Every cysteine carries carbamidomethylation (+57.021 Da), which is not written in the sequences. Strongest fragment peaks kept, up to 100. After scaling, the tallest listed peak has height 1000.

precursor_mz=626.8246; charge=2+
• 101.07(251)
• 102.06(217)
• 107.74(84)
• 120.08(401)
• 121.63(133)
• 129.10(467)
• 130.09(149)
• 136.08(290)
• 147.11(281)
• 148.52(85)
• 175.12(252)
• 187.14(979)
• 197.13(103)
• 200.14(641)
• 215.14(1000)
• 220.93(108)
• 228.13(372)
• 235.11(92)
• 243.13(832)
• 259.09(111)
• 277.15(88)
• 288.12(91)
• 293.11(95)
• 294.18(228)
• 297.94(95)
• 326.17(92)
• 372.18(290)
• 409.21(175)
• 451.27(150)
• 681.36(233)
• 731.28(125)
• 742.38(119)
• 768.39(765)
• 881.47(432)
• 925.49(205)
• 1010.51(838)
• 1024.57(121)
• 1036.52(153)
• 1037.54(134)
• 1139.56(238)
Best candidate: IEEISTEYIR, probability 99%
Modified residues: none; Monoisotopic mass: 1251.6347 Da; Mass error: -0.0 ppm; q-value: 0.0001; Source protein: Alanine--tRNA ligase (ALA1, A0A1L9UII1); Precursor neutral mass: 1251.635 Da; Order not shown by the fragments: T6-E7, Y8-I9
Annotation: a2 215.14, y8 1010.51, b2 243.13, y6 768.39, y7 881.47, b3 372.18, immonium Y 136.08, y1 175.12, y9 1139.56, y5 681.36, immonium E 102.06, y3 451.27, int(EE) 259.09, int(EY) 293.11, int(YI) 277.15

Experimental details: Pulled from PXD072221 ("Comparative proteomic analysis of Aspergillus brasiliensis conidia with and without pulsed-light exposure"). The sample material stems from Aspergillus brasiliensis CBS 101740. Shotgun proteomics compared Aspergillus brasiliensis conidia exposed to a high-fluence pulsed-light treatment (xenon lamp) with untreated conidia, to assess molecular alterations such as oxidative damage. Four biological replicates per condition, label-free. The sample: strain: CBS 101740; material: conidia; treatment: pulsed light; dose: 1.24 J/cm2. Digest: trypsin. Spectra from Q Exactive HF.